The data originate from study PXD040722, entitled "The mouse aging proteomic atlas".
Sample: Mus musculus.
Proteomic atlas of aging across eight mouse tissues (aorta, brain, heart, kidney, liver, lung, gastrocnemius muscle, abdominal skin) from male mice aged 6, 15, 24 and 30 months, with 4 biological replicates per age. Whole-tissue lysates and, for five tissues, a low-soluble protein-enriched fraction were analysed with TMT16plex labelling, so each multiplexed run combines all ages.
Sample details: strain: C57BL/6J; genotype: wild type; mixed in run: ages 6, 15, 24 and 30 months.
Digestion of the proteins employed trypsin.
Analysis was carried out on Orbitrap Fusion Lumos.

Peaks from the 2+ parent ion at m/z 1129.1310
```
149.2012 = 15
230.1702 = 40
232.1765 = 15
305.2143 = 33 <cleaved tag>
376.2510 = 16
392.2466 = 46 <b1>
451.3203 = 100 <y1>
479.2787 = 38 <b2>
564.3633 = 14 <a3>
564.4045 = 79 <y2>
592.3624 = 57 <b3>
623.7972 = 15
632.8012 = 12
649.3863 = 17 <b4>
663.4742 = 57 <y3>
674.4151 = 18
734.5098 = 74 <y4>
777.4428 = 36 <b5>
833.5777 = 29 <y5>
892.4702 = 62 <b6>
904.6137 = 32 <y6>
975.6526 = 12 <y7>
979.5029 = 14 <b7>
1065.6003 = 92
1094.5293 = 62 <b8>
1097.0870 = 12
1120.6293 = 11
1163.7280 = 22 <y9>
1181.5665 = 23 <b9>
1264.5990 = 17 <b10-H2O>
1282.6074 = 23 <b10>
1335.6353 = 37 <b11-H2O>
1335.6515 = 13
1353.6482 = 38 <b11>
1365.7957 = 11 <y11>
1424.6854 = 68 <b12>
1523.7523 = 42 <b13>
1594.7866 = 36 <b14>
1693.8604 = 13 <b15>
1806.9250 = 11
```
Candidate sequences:
#1 (tmtpro)-SSLGQDSDSTAAVAVLK(tmtpro) (99%)
Modifications: a TMTpro tag on the N-terminus and a TMTpro tag on K17 | Calculated mass: 2256.2458 Da | Error: +0.7 ppm | Explained intensity: 80% | Cleavages seen: 16 of 16 | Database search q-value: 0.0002 | Protein: MIT domain-containing protein 1 (Mitd1, Q8VDV8) | Position in protein: 4-20 | Organism: Mus musculus | Order taken from the database: none